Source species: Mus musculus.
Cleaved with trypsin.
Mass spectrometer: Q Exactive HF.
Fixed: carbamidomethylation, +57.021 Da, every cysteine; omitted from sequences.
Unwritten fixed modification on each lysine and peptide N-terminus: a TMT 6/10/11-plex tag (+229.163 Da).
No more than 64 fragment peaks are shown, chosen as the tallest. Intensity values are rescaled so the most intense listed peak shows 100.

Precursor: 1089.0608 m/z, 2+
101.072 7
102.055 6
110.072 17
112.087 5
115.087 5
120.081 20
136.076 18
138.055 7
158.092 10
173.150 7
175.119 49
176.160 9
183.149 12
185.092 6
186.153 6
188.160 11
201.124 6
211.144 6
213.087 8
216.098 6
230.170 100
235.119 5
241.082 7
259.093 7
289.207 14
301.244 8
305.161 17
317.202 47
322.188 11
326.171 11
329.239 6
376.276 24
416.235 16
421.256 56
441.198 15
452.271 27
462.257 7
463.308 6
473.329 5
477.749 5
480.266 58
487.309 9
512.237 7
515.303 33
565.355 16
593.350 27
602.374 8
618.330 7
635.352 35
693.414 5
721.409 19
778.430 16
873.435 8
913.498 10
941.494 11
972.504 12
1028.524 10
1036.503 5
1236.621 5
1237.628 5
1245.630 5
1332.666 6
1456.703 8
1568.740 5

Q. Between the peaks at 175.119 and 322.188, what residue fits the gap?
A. Here the gap is 147.069, a match for phenylalanine (F) with its residue mass of 147.068.

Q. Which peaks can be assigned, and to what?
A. whole tag 230.170, b_2 480.266, y_3 421.256, y_1 175.119, b_1 317.202, y_5 635.352, b_3 593.350, a_2 452.271, imm. F 120.081, b_4 721.409, imm. Y 136.076, y_2-NH3 305.161, b_5 778.430, a_3 565.355, a_1 289.207, y_2 322.188, b_6 941.494, b_7 1028.524, a_6 913.498, y_1-NH3 158.092, y_13 1456.703, y_5-NH3 618.330, b_2-H2O 462.257, imm. Q 101.072, internal SL 201.124, internal SQ 216.098, y_9 1036.503, a_4 693.414, imm. R-NH3 112.087, y_11 M+1 1237.628, y_11 1236.621

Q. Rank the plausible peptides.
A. {"SYIQGYSLSQADVDVFR": "high, 99%"}